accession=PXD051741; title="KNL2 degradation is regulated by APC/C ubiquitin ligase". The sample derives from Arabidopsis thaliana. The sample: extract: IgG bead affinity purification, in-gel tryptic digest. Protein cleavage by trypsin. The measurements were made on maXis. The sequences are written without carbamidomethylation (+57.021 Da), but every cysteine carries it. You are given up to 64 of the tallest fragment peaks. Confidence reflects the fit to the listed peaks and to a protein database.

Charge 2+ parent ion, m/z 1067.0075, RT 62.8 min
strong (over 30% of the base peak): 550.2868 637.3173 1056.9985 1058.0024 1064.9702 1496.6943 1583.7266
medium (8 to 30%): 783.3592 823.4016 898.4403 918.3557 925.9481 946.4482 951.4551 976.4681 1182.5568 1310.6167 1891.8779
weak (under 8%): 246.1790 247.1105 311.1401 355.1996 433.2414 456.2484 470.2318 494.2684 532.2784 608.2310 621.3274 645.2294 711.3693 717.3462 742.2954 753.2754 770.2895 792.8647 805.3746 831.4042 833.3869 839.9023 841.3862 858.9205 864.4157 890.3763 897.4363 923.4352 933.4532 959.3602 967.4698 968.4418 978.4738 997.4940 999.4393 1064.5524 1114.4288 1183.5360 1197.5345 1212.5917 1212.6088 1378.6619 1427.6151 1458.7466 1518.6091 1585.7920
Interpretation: RPYWTESYVQWSPLGTY
Estimated confidence: 99%
Share of listed intensity explained: 59%
Cleavages seen: 8 of 16
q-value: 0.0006
Observed mass: 2132.000 Da
Specificity: one end was not made by the enzyme
Residues the ladder does not order: R1-E6, S7-V9, P13-L14
Annotated peaks: 550.2868 is y5, 1583.7266 is b12, 637.3173 is y6, 1058.0024 is prec-18^2, 1496.6943 is b11, 1182.5568 is b9, 951.4551 is y8, 976.4681 is b16^2, 1310.6167 is b10, 823.4016 is y7, 783.3592 is b12-18^2, 925.9481 is b15^2, 532.2784 is y5-18, 355.1996 is int(SPLG), 897.4363 is b14^2, 933.4532 is y8-18, 833.3869 is b6, 967.4698 is b16-18^2